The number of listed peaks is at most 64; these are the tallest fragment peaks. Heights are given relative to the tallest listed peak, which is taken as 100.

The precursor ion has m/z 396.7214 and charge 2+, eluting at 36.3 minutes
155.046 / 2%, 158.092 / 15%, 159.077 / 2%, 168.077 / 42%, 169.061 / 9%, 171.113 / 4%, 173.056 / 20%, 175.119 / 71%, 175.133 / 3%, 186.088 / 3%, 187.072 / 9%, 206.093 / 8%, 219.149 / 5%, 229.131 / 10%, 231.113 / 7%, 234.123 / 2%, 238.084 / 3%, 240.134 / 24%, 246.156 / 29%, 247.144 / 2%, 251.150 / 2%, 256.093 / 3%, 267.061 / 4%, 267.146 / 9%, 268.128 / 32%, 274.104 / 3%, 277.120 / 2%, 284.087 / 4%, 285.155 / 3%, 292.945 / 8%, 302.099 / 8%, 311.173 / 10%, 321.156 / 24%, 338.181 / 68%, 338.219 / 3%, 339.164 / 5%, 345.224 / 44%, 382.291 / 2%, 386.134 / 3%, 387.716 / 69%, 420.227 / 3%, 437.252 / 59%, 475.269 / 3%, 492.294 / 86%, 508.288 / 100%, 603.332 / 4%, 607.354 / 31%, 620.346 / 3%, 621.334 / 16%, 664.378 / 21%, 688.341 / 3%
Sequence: QGVAVYR
Match probability: 0.99
Calculated monoisotopic mass: 791.4290 Da
From protein: Lipopolysaccharide export system protein LptH (lptH, Q9HVV7)
Location: 46-52
Protein's organism: Pseudomonas aeruginosa
Order not fixed by the main ion series: none
Marked peaks: 508.29 is y4; 175.12 is y1; 387.72 is precursor-H2O^2+; 338.18 is y2; 437.25 is y3; 168.08 is b2-H2O; 268.13 is b3-NH3; 607.35 is y5; 321.16 is y2-NH3; 664.38 is y6; 158.09 is a2; 267.15 is b3-H2O; 169.06 is b2-NH3; 339.16 is b4-NH3; 171.11 is internal-VA; 186.09 is b2; 420.23 is y3-NH3; 285.16 is b3

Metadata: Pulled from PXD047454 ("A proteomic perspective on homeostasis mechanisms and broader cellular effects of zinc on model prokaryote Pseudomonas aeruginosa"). Species sampled: Pseudomonas aeruginosa PAO1. The sample: material: cells; medium: M9 minimal medium; time: 16 h (mid-log phase). Cleavage enzyme: trypsin. The mass spectrometer used for acquisition was Q Exactive.